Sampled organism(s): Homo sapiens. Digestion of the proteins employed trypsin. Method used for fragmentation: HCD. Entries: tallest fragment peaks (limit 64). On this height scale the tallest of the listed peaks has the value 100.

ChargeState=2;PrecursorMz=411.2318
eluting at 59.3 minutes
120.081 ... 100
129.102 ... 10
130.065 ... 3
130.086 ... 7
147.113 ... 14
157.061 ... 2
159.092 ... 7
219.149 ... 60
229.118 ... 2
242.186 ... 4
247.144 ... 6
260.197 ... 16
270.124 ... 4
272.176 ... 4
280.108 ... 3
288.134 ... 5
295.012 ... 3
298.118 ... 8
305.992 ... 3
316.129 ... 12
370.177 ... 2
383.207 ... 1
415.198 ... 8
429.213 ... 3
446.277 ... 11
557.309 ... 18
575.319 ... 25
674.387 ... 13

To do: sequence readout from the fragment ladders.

The neutral mass calculated from the precursor m/z 411.2318 and charge 2+ is 820.449 Da.

For the y series, read from the C-terminus and start from water plus a proton (19.018):
y1 147.113: +128.095 = K
y2 260.197: +113.084 = L/I
y3 446.277: +186.080 = W
y4 575.319: +129.042 = E
y5 674.387: +99.068 = V
Delta mass, final y ion to intact peptide (MH+): 147.07 = F

FVEWLK is the matched peptide, and its calculated mass is 820.448 Da. The ladders do not distinguish L from I.

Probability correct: 0.98
Assigned peaks: 147.113 (y1), 260.197 (y2), 446.277 (y3), 575.319 (y4), 674.387 (y5), 247.144 (b2), 129.102 (y1-18), 130.086 (y1-17), 242.186 (y2-18), 557.309 (y4-18), 219.149 (a2), 229.118 (int VE), 288.134 (int EW-28), 298.118 (int EW-18), 316.129 (int EW), 415.198 (int VEW), 429.213 (int EWL), 120.081 (immonium F), 159.092 (immonium W)